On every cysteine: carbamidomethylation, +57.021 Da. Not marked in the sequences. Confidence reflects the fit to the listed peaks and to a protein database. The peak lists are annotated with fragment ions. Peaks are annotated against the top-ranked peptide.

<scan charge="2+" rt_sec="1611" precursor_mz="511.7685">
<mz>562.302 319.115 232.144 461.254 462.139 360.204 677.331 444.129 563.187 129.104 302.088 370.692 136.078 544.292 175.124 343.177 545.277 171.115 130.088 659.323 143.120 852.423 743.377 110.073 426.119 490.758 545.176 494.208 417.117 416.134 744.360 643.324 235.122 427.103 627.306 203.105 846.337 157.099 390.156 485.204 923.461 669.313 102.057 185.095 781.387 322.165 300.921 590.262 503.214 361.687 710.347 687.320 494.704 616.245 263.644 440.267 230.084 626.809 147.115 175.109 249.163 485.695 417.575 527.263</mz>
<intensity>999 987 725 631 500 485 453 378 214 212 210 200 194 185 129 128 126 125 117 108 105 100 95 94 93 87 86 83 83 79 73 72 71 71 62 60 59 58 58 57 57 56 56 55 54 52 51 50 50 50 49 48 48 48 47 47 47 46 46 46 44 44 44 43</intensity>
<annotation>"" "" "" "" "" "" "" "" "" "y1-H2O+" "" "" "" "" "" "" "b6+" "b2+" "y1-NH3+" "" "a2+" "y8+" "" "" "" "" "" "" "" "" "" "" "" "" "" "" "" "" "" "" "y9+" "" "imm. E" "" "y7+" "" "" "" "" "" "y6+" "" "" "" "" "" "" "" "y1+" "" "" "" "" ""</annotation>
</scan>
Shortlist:
1) VAAAMTTETK | 90%
PTMs: none
Elemental formula: C42H75N11O16S
Calculated mass: 1021.5114 Da
Precursor error: +10.8 ppm
Share of listed intensity explained: 11%
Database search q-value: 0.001
Termini: one end was not made by the enzyme
Order taken from the database: M5-T6, T7-T9

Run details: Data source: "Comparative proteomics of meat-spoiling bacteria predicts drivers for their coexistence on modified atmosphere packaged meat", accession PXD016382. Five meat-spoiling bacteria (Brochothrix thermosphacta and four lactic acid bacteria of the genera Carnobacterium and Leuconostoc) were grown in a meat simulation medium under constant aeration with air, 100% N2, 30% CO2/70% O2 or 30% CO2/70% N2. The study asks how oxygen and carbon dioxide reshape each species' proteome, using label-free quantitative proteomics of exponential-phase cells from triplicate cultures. Sample conditions: material: bacterial cells; medium: meat simulation medium; time: exponential growth phase. Protease for the digest: trypsin. The peptide ions were fragmented by HCD; the mass spectrometer was Q Exactive HF-X.